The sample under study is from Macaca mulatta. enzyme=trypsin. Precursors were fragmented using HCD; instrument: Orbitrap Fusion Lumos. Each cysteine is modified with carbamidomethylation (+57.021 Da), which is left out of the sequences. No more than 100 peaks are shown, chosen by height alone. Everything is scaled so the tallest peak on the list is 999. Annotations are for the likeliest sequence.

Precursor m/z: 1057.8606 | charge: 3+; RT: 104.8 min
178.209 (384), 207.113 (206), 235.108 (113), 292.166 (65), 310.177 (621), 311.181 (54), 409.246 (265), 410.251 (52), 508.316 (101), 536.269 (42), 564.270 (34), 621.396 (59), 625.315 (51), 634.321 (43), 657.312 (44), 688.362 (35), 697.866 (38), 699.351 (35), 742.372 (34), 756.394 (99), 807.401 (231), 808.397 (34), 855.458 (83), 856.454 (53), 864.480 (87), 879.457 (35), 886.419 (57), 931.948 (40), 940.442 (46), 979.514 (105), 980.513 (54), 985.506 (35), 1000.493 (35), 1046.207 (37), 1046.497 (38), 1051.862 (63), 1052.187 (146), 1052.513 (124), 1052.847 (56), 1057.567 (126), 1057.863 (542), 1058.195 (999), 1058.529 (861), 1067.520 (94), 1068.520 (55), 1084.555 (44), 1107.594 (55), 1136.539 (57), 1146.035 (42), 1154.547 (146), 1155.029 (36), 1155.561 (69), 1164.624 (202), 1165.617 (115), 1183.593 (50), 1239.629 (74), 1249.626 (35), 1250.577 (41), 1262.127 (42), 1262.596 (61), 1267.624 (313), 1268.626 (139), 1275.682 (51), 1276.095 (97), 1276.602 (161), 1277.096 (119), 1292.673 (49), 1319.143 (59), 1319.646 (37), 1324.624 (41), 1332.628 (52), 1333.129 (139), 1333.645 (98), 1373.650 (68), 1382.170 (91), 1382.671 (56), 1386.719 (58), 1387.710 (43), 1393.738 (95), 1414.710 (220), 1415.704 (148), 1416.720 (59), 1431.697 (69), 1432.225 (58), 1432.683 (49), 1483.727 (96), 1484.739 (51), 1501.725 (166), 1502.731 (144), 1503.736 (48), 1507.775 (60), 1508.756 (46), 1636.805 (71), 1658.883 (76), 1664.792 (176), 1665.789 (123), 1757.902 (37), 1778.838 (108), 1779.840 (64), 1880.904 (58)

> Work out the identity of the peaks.
1058.195 = precursor(3+) iso1; 1058.529 = precursor(3+) iso2; 310.177 = y(2); 1057.863 = precursor(3+); 1267.624 = b(11); 409.246 = y(3); 807.401 = b(7); 1414.710 = b(12); 207.113 = a(2); 1164.624 = y(10); 1664.792 = b(14); 1501.725 = b(13); 1276.602 = b(22)(2+) iso1; 1415.704 = b(12) iso1; 1052.187 = precursor-NH3(3+); 1154.547 = b(10); 1502.731 = b(13) iso1; 1333.129 = b(23)(2+) iso1; 1268.626 = b(11) iso1; 1052.513 = precursor-NH3(3+) iso1; 1665.789 = b(14) iso1; 1277.096 = b(22)(2+) iso2; 1165.617 = y(10) iso1; 235.108 = b(2); 1778.838 = b(15); 979.514 = y(8); 508.316 = y(4); 1276.095 = b(22)(2+); 1483.727 = b(13)-H2O; 1393.738 = y(12); 1067.520 = b(9); 1382.170 = b(24)(2+); 864.480 = y(7); 1239.629 = a(11); 1636.805 = a(14); 1431.697 = b(25)(2+); 1373.650 = b(24)-NH3(2+); 292.166 = y(2)-H2O; 1779.840 = b(15) iso1; 1051.862 = precursor-H2O(3+); 1507.775 = y(13); 621.396 = y(5); 1136.539 = b(10)-H2O; 1382.671 = b(24)(2+) iso1; 1052.847 = precursor-NH3(3+) iso2; 1068.520 = b(9) iso1; 1107.594 = y(9); 311.181 = y(2) iso1; 980.513 = y(8) iso1; 1332.628 = b(23)(2+); 410.251 = y(3) iso1; 1484.739 = b(13)-H2O iso1; 625.315 = b(11)-H2O(2+); 1275.682 = y(11)-NH3; 1292.673 = y(11); 1503.736 = b(13) iso2; 940.442 = b(16)(2+); 634.321 = b(11)(2+); 536.269 = a(5); 1146.035 = b(20)-NH3(2+); 931.948 = b(16)-NH3(2+); 1757.902 = y(15); 1249.626 = b(11)-H2O; 1000.493 = y(17)-H2O(2+); 879.457 = y(15)(2+); 688.362 = y(12)-H2O(2+); 699.351 = b(12)-NH3(2+); 808.397 = b(7) iso1; 564.270 = b(5); 742.372 = b(13)-H2O(2+)

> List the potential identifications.
1. AYTDLSRPYSLFSYNTQGKDNELVVYK, very high, 99%

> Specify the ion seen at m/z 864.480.
m/z 864.480 represents y(7), namely the last 7 residues (NELVVYK), charge 1+.

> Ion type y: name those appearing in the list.
y2, y3, y4, y5, y7, y8, y9, y10, y11, y12, y13 and y15.

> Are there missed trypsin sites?
1 missed, following K19.

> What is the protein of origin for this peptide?
Pentraxin family member (APCS, F7H1V9), residues 58 to 84.